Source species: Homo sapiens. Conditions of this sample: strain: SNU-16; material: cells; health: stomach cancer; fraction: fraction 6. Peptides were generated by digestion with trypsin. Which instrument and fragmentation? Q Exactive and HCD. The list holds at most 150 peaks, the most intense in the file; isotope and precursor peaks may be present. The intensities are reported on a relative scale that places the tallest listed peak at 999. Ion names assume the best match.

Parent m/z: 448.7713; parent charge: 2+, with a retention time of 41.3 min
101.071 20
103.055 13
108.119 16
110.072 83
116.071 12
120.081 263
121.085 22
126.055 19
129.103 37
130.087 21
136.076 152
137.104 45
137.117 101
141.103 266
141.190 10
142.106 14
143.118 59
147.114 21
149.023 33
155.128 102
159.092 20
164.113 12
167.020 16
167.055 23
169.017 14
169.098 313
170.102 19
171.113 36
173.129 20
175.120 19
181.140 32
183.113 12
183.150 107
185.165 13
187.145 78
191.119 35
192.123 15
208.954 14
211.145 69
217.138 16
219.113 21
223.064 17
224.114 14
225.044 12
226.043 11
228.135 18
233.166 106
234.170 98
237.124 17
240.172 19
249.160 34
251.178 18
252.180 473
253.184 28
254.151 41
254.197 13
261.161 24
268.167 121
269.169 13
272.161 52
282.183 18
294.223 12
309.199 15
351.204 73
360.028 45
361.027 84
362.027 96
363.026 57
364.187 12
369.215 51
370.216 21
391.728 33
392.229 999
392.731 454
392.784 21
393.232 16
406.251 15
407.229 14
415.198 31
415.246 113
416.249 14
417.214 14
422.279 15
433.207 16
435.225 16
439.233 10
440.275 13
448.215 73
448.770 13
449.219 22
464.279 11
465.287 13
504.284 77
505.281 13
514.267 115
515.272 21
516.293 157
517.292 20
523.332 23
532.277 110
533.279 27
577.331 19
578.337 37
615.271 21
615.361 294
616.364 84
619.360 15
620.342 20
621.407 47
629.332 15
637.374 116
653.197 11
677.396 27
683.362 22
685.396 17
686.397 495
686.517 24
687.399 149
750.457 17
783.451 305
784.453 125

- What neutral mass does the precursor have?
  From (m/z − 1.00728) × 2 we get 895.528 Da.

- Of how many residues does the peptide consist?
  It contains 8 residues.

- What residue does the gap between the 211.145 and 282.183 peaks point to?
  Delta = 71.038; match: alanine (A) (residue mass 71.037).

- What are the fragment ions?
  155.128 y1 +K[Label:13C(6)15N(2)], 252.180 y2 +P, 415.246 y3 +Y, 516.293 y4 +T, 615.361 y5 +V, 686.397 y6 +A, 783.451 y7 +P, 392.229 y7²⁺, 211.145 b2 +IP, 282.183 b3 +A, 137.117 y1-H2O, 234.170 y2-H2O, 183.150 a2, 448.770 p²⁺, 141.103 internal-PA-CO, 143.118 internal-AV-CO, 169.098 internal-PA, 171.113 internal-AV, 254.151 internal-AVT-H2O, 268.167 internal-PAV, 272.161 internal-AVT, 364.187 internal-VTY, 369.215 internal-PAVT, 435.225 internal-AVTY, 532.277 internal-PAVTY, 629.332 internal-PAVTYP, 136.076 imm Y, 142.106 internal-PA-CO M+1, 170.102 internal-PA M+1, 253.184 y2 M+1, 269.169 internal-PAV M+1, 370.216 internal-PAVT M+1, 392.731 y7²⁺ M+1, 393.232 y7²⁺ M+2, 416.249 y3 M+1, 517.292 y4 M+1, 533.279 internal-PAVTY M+1, 616.364 y5 M+1, 687.399 y6 M+1, 784.453 y7 M+1

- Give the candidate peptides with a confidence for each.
  IPAVTYPK[Label:13C(6)15N(2)]
P(correct): 99%

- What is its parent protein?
  tRNA methyltransferase 10 homolog C (TRMT10C, Q7L0Y3), residues 44 to 51.